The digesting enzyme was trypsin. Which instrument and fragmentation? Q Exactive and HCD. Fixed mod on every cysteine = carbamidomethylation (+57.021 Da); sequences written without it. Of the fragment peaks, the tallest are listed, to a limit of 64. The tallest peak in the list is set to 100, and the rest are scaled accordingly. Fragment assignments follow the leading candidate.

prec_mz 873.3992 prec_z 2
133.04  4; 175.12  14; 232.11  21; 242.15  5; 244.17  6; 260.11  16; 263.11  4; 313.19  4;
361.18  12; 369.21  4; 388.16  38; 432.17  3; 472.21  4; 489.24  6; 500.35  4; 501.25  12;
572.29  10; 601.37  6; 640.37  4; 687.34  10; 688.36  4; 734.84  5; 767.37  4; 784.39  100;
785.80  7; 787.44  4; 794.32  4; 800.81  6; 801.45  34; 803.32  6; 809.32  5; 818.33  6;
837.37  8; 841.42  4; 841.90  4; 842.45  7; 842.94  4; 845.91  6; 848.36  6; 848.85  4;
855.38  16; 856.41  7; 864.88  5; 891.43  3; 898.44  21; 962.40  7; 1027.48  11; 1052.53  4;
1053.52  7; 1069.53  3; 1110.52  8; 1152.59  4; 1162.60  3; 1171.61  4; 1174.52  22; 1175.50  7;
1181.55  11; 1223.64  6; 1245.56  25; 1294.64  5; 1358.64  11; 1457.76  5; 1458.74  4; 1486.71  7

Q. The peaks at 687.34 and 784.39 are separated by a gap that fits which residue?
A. Taking the difference yields 97.05, in agreement with proline (P), residue mass 97.05.

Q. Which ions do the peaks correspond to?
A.
  175.12 y1 +R
  361.18 y3 +GE
  489.24 y4 +Q
  687.34 y6 +PT
  784.39 y7 +P
  898.44 y8 +N
  1027.48 y9 +E
  1174.52 y10 +M[Oxidation]
  1245.56 y11 +A
  1358.64 y12 +L
  1486.71 y13 +Q
  260.11 b2 +CV
  388.16 b3 +Q
  501.25 b4 +L
  572.29 b5 +A
  848.36 b7 +M[Oxidation]E
  962.40 b8 +N
  472.21 y4-17
  767.37 y7-17
  1110.52 y10-64
  1181.55 y11-64
  1294.64 y12-64
  734.84 y13-18^2
  133.04 a1
  232.11 a2
  864.88 precursor-17^2
  242.15 internal-QL
  313.19 internal-QLA

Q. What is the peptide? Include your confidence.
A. CVQLAM[Oxidation]ENPPTQGER [99%]

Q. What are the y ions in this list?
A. y1, y3, y4, y6, y7, y8, y9, y10, y11, y12 and y13.

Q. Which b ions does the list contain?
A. b2, b3, b4, b5, b7 and b8.

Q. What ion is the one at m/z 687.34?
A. The ion observed at m/z 687.34 is y6. It represents the last 6 residues (PTQGER), charge 1+.